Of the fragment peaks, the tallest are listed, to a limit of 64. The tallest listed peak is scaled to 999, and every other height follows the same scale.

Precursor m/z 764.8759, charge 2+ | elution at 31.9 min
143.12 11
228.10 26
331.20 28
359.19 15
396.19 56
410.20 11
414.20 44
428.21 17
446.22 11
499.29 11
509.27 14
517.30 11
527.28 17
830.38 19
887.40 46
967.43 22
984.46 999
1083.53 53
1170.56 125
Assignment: STGISVPGPM[Dioxidation]GPSGPR
Confidence: 35%
Neutral mass: 1527.737 Da
Annotation: {"228.10": "b3-H2O+", "331.20": "a4+", "359.19": "b4+", "428.21": "b5-H2O+", "446.22": "b5+", "527.28": "b6-H2O+", "830.38": "y8+", "887.40": "y9+", "967.43": "y10-NH3+", "984.46": "y10+", "1083.53": "y11+", "1170.56": "y12+"}

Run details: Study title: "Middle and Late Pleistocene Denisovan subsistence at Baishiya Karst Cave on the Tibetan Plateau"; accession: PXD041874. Experimental condition: material: bone; setting: modern reference specimen. Digestion protease: trypsin. Measured on Orbitrap Exploris 480.